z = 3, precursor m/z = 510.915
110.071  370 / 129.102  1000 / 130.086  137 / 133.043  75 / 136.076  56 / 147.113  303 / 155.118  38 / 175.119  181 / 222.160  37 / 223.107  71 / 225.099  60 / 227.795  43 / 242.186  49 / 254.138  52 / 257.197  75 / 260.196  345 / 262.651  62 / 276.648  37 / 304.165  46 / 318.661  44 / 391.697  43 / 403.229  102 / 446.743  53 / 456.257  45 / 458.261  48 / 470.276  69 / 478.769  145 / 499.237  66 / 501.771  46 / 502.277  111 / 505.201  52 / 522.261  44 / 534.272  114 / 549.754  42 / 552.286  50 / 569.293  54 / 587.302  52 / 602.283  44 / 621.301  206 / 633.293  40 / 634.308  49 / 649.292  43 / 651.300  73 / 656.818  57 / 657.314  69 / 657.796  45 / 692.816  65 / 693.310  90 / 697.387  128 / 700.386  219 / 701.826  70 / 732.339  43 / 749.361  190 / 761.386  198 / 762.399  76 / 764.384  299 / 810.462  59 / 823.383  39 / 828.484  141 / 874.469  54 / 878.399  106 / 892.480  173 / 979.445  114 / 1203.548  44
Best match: KAQSHTEQSMVER
Est. probability: 99%
Runners-up: none in contention
Monoisotopic mass: 1529.7256 Da
Matched intensity: 30%
Bonds covered: 10 of 12
Protein match: NEDD4-binding protein 1 (N4bp1, Q6A037)
Neutral mass: 1529.723 Da
Explained peaks: 175.12: y1 +R, 304.17: y2 +E, 403.23: y3 +V, 534.27: y4 +M, 621.30: y5 +S, 749.36: y6 +Q, 878.40: y7 +E, 979.45: y8 +T, 1203.55: y10 +SH, 602.28: y10++, 701.83: y12++ +AQ, 552.29: b5, 276.65: b5++, 391.70: b7++ +TE, 499.24: b9++ +QS, 732.34: y6-NH3, 549.75: y9-H2O++, 657.80: y11-NH3++, 692.82: y12-H2O++, 693.31: y12-NH3++, 318.66: b6-NH3++, 110.07: imm. H
Apparently also in the isolation window: KKLEM(ox)DLK, charge 2, m/z 510.79; its peaks: 147.11: y1, 257.20: b2, 260.20: y2, 522.26: y4, 651.30: y5, 761.39: b6, 764.38: y6, 874.47: b7, 892.48: y7

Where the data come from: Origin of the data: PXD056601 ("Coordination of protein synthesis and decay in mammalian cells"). The sample under study is from Mus musculus. The proteins were cleaved with trypsin. MS2 spectra: HCD, acquired on Orbitrap Exploris 480.